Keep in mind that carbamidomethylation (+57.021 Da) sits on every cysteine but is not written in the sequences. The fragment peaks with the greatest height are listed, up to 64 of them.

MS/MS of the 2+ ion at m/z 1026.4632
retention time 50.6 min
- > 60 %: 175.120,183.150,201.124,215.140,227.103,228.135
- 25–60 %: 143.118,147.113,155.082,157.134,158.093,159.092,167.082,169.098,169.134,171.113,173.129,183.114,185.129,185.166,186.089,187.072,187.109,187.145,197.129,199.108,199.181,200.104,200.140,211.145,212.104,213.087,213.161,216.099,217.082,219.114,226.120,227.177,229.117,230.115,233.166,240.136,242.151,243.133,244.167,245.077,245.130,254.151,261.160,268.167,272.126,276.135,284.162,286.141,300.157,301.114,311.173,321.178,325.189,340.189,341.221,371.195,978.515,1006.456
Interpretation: GQDYDAFLDEFMEAVSSK - 0.60
What each peak is: y1 +K = 147.113; y3 +SS = 321.178; b2 +GQ = 186.089; b3 +D = 301.114; a2 = 158.093

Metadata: Species in the dataset: Rattus norvegicus and Cavia porcellus. The sample: run type: fraction series; material: cochlea (whole tissue); health: healthy; extract: SDS-PAGE in-gel trypsin digest; fraction: gel slice 4. The digest was prepared with trypsin. Note that the data were acquired on Q Exactive with HCD fragmentation.